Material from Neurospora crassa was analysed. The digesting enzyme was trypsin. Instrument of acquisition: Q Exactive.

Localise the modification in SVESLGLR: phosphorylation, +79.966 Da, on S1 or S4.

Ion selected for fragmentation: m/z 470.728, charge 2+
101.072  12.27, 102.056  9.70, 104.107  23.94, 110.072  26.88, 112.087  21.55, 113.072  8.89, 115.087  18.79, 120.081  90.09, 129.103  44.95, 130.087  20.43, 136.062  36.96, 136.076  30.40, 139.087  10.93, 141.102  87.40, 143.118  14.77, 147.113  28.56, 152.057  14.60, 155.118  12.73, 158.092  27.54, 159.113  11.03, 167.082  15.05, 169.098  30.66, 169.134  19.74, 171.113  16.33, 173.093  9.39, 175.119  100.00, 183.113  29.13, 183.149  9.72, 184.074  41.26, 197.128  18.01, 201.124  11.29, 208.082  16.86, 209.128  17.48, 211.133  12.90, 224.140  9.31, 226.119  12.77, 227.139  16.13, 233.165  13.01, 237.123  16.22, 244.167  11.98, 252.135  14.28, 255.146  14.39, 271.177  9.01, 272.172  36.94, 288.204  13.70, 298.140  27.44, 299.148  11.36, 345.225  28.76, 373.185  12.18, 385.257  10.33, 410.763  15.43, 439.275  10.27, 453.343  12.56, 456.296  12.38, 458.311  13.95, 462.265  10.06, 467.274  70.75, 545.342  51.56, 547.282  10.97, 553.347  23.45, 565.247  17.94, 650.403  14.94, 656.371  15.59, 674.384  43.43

Ion(s) y5 at 545.342 and y6 at 674.384: match for S1, no match for S4. With the modification at S1, the peptide reads S[+79.9663]VESLGLR.

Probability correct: 99%
Fragment matches: y1 (175.12), y5 (545.34), y6 (674.38), b2-H3PO4 (169.10), y3 (345.23), y1-NH3 (158.09), b3-H3PO4 (298.14), immonium R-NH3 (112.09), y6-H2O (656.37), y4 (458.31), y2 (288.20), immonium E (102.06), y2-NH3 (271.18)